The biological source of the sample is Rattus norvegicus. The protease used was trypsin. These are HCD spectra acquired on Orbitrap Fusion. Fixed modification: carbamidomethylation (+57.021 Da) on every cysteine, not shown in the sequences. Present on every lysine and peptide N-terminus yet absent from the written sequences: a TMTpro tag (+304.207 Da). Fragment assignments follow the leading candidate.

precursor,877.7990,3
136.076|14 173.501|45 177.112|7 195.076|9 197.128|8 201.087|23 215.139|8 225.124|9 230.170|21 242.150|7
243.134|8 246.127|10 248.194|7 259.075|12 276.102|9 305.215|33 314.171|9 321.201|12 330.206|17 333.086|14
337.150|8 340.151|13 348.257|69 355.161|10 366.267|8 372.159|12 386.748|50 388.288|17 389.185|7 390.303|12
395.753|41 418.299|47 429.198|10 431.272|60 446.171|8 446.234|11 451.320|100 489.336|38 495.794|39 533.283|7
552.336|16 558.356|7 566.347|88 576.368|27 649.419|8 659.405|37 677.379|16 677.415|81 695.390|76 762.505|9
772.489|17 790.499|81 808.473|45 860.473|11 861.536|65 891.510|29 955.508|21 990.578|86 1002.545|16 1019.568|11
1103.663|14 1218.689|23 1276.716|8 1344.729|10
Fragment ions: 451.32 y_1 +K; 566.35 y_2 +D; 695.39 y_3 +E; 808.47 y_4 +L; 955.51 y_5 +M(+15.99); 418.30 b_1 +L; 489.34 b_2 +A; 576.37 b_3 +S; 677.42 b_4 +T; 790.50 b_5 +L; 861.54 b_6 +A; 990.58 b_7 +E; 1103.66 b_8 +L; 1218.69 b_9 +D; 677.38 y_3-H2O; 891.51 y_5-CH4SO; 1019.57 y_6-CH4SO; 533.28 y_6-H2O²⁺; 558.36 b_3-H2O; 659.41 b_4-H2O; 772.49 b_5-H2O; 390.30 a_1; 649.42 a_4; 762.51 a_5; 197.13 TL-H2O internal; 201.09 AE internal; 215.14 TL internal; 225.12 EL-H2O internal; 242.15 LQ internal; 243.13 EL internal; 276.10 QM(+15.99) internal; 314.17 LAE internal; 333.09 DGC internal; 389.19 LQM(+15.99) internal; 429.20 AELD internal; 446.17 LDGC internal; 305.22 cleaved tag
Sequence: LASTLAELDGCLQM(+15.99)LEDK [firm, 99%]
PTMs: oxidation on M14
Elemental formula: C100[13C]14H193N23[15N]4O38S2
Calculated mass: 2630.3792 Da
Matched intensity: 66%
Cleavages seen: 14 of 17
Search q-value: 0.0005
Source protein: glutathione transferase (Gstt3, A0A8I6GKZ0)
Measured neutral mass: 2630.375 Da